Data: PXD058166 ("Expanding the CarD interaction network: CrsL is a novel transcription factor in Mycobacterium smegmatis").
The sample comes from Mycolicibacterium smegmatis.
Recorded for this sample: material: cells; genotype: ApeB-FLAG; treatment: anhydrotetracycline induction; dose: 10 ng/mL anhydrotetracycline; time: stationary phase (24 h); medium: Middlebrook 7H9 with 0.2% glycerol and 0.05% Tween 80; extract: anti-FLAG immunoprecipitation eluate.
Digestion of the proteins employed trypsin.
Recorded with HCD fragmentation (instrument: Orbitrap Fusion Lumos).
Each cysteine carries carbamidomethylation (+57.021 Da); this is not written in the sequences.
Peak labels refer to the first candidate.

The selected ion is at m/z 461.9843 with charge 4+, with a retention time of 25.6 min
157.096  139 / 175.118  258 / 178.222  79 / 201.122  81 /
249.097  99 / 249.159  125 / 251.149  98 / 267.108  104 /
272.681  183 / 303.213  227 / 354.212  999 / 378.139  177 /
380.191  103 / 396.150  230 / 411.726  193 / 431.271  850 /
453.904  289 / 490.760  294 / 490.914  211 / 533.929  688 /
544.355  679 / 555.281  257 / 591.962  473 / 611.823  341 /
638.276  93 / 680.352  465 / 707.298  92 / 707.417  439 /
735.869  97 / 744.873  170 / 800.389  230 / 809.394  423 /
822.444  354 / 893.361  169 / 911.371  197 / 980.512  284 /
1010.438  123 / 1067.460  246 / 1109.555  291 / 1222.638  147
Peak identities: 175.118 y1 +R; 303.213 y2 +K; 431.271 y3 +Q; 544.355 y4 +L; 272.681 y4 2+; 707.417 y5 +Y; 354.212 y5 2+; 822.444 y6 +D; 411.726 y6 2+; 980.512 y8 +SA; 490.760 y8 2+; 1109.555 y9 +E; 555.281 y9 2+; 1222.638 y10 +L; 611.823 y10 2+; 680.352 y11 2+ +H; 453.904 y11 3+; 744.873 y12 2+ +E; 809.394 y13 2+ +E; 591.962 y15 3+ +GV; 735.869 y12-H2O 2+; 800.389 y13-H2O 2+; 157.096 int GV; 249.097 int EH-H2O; 251.149 int HL; 267.108 int EH; 378.139 int EEH-H2O; 380.191 int EHL; 396.150 int EEH
Rank 1: AGVEEHLESADYLQKR
Match probability: 99%
Molecular formula: C79H125N23O28
Bonds covered: 13 of 15
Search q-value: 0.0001
Observed mass: 1843.908 Da